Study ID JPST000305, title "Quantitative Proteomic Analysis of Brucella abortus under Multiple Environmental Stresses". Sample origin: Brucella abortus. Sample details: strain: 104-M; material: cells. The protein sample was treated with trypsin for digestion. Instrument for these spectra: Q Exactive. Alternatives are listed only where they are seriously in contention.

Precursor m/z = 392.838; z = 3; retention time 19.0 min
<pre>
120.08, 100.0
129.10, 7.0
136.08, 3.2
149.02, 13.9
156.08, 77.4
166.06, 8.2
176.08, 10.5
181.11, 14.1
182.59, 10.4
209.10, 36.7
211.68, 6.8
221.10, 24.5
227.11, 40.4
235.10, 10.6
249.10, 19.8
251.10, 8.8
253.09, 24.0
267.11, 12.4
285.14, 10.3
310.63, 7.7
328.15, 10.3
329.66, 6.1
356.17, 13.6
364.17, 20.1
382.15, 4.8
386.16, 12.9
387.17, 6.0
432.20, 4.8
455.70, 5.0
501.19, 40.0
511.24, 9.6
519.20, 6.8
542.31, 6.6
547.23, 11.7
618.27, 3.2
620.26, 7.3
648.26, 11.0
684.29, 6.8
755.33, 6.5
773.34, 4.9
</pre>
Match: EHHDFFHAH (confident, 99%)
PTMs: none
Elemental formula: C54H65N17O14
Calculated mass: 1175.4897 Da
Intensity explained: 76%
Backbone bonds with an ion: 7 of 8
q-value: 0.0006
Protein: 6,7-dimethyl-8-ribityllumazine synthase 2 (ribH2, P61711)
Residues: 124-132
Protein's organism: Brucella abortus
Measured neutral mass: 1175.492 Da
Termini: one end was not made by the enzyme
Order not shown by the fragments: E1-H2
Assigned peaks: y(1) = 156.08, y(2) = 227.11, y(3) = 364.17, y(3)++ = 182.59, y(4) = 511.24, y(5)++ = 329.66, y(6) = 773.34, y(6)++ = 387.17, y(7)++ = 455.70, b(4) = 519.20, y(2)-H2O = 209.10, y(6)-H2O = 755.33, b(2)-H2O = 249.10, b(3)-H2O = 386.16, b(4)-H2O = 501.19, b(4)-H2O++ = 251.10, b(5)-H2O = 648.26, internal-HD = 253.09, internal-FH = 285.14, internal-FHA = 356.17, internal-FFH = 432.20, internal-HDFF = 547.23, imm F = 120.08